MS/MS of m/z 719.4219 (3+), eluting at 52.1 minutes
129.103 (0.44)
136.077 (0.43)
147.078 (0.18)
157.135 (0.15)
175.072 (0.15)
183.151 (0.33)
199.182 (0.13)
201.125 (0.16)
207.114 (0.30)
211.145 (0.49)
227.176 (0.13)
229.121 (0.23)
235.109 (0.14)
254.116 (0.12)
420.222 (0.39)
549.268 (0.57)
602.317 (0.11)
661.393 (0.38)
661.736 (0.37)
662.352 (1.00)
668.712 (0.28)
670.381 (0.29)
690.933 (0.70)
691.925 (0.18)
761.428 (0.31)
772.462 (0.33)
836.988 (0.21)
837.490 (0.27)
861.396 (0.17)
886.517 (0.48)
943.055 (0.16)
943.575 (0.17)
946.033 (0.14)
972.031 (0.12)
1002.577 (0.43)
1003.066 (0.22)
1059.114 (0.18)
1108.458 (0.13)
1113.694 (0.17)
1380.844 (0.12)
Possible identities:
1) SSPLVEYPGIVDKVVELLAK (prob. 0.90)
Modified residues: none; Formula: C100H166N22O30; Monoisotopic mass: 2155.2140 Da; Matched intensity: 39%; Cleavages seen: 7 of 19; Species: Acididesulfobacillus acetoxydans; Measured neutral mass: 2155.244 Da; Order taken from the database: P8-I10, V11-K20
Identified fragments: {"y10": 1113.694, "y13": 1380.844, "y13²⁺": 690.933, "y14²⁺": 772.462, "y15²⁺": 836.988, "y16²⁺": 886.517, "y17²⁺": 943.055, "y18³⁺": 661.393, "b2": 175.072, "y1-H2O": 129.103, "y2-NH3": 201.125, "b3-H2O": 254.116, "a2": 147.078, "internal PLVEY": 602.317, "imm(Y)": 136.077, "y15²⁺ M+1": 837.490}
Likely co-fragmented peptide: ILAEKDPAKLPWKELGVDIVIESTGR, charge 4, m/z 720.17; its peaks: b2 227.176, y4 420.222, y5 549.268, y6 662.352, b6 670.381

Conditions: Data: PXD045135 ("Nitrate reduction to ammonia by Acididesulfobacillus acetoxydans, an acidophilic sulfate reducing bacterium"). The biological source of the sample is Acididesulfobacillus acetoxydans. Conditions of this sample: strain: DSM 29876; material: cells; medium: anoxic basal medium with glycerol and yeast extract; time: mid-exponential phase; treatment: nitrate as electron acceptor (20 mM nitrate). The protein sample was treated with trypsin for digestion. Instrument: Orbitrap Exploris 480; fragmentation: HCD.